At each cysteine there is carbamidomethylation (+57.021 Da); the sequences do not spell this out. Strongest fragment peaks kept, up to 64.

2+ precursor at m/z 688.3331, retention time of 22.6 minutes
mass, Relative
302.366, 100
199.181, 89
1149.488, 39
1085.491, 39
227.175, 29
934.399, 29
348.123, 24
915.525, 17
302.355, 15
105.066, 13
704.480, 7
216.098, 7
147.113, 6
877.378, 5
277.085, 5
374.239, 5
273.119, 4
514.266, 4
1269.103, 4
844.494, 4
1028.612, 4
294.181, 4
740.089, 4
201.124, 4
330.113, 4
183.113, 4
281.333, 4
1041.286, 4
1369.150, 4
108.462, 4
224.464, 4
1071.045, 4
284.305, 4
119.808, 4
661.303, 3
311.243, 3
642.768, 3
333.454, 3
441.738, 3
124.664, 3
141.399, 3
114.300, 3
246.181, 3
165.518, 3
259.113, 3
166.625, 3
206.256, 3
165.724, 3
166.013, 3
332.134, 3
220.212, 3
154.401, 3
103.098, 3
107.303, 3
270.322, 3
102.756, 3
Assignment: IISQGSEM(ox)GYFK [confident]
Chemical formula: C61H94N14O20S | Error: +2.0 ppm | Explained intensity: 44% | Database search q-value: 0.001 | Organism: Legionella pneumophila | Precursor neutral mass: 1374.652 Da
Assignments: 147.113 is y1; 294.181 is y2; 514.266 is y4; 661.303 is y5; 877.378 is y7; 934.399 is y8; 1149.488 is y10; 227.175 is b2; 1085.491 is y10-CH4SO; 199.181 is a2; 273.119 is internal-SQG

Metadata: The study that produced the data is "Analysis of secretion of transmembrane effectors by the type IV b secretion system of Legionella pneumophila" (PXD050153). The sample comes from Legionella pneumophila. Enzyme: trypsin. Instrument: Q Exactive; fragmentation: HCD.